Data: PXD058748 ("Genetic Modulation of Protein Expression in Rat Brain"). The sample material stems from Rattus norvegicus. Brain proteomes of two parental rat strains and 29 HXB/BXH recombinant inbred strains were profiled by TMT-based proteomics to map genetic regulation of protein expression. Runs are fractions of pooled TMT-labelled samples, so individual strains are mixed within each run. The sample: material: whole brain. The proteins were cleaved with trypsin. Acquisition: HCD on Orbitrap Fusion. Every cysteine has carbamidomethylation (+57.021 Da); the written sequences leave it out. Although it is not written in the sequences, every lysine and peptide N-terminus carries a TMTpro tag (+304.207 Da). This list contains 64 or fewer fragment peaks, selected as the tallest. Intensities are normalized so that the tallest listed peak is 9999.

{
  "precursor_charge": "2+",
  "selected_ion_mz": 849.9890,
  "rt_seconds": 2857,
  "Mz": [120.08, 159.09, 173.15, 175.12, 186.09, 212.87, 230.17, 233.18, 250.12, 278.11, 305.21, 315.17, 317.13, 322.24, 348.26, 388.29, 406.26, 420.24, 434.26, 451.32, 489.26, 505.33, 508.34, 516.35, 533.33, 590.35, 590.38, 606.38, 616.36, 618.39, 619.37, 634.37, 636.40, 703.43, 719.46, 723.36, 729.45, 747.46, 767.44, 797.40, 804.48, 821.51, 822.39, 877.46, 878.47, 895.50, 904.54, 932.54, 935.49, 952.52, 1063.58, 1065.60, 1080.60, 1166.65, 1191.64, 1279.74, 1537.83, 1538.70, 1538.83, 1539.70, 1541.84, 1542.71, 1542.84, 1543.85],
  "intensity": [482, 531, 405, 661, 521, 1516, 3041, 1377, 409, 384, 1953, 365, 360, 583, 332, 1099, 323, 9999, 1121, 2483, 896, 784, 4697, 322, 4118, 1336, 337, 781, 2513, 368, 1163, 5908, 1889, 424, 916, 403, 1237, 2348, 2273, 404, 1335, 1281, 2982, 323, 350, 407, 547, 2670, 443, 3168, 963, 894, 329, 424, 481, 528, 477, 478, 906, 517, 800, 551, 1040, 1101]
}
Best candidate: DLTIGQMQGK - 0.99
Chemical formula: C61[13C]14H129N15[15N]4O22S
Calculated monoisotopic mass: 1697.9631 Da
Matched intensity: 67%
Bonds covered: 9 of 9
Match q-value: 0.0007
Taxon: Rattus norvegicus
Observed mass: 1697.963 Da
Residues the ladder does not order: none
Labelled peaks: 186.09 internal GQ, 305.21 cleaved tag, 317.13 internal GQM, 420.24 b1, 451.32 y1, 505.33 a2, 508.34 y2, 533.33 b2, 606.38 a3, 616.36 b3-H2O, 618.39 y3-H2O, 619.37 y3-NH3, 634.37 b3, 636.40 y3, 719.46 a4, 729.45 b4-H2O, 747.46 b4, 767.44 y4, 804.48 b5, 878.47 y5-NH3, 895.50 y5, 904.54 a6, 932.54 b6, 935.49 y6-NH3, 952.52 y6, 1063.58 b7, 1065.60 y7, 1166.65 y8, 1191.64 b8, 1279.74 y9